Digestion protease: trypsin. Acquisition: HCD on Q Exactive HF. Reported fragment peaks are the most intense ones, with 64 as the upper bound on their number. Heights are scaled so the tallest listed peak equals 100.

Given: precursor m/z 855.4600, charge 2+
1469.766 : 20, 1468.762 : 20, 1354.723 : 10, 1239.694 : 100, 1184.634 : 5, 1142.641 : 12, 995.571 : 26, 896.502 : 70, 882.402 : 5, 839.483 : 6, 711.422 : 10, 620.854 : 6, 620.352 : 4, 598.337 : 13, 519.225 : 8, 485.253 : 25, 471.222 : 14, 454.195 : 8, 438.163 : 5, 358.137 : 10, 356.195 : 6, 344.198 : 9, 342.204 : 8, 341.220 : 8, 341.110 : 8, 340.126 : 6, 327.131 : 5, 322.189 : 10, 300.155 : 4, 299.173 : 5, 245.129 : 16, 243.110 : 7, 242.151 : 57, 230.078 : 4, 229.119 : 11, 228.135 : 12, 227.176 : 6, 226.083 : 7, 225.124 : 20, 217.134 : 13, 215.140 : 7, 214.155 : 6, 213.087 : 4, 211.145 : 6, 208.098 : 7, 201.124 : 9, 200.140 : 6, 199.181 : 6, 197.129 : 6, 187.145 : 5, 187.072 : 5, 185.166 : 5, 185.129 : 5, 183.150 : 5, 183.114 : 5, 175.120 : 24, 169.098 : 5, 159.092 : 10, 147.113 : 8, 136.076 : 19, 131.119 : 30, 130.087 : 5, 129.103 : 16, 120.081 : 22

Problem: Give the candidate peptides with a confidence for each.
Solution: LQNDPFVGQLIYFR
Confidence: 0.99
Runners-up: none found

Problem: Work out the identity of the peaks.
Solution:
- y1, 175.120
- y2, 322.189
- y3, 485.253
- y4, 598.337
- y5, 711.422
- y6, 839.483
- y7, 896.502
- y8, 995.571
- y9, 1142.641
- y10, 1239.694
- y10++, 620.352
- y11, 1354.723
- y12, 1468.762
- b2, 242.151
- b3, 356.195
- b4, 471.222
- b2-NH3, 225.124
- b4-NH3, 454.195
- a2, 214.155
- internal LI-CO, 199.181
- internal DP, 213.087
- internal PF-CO, 217.134
- internal LI, 227.176
- internal ND, 230.078
- internal QN, 243.110
- internal PF, 245.129
- internal GQL, 299.173
- internal NDP, 327.131
- internal PFV, 344.198
- internal QND, 358.137
- immonium F, 120.081
- immonium Y, 136.076
- y10++ isotope, 620.854
- y12 isotope, 1469.766

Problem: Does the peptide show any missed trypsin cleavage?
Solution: There are none.

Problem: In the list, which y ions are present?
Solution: y1, y2, y3, y4, y5, y6, y7, y8, y9, y10, y11 and y12.

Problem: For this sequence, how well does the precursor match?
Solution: The theoretical value, m/z 855.4541, yields a relative error of +6.9 ppm.

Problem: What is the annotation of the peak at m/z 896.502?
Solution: m/z 896.502 = y7; the last 7 residues (GQLIYFR), charge 1+.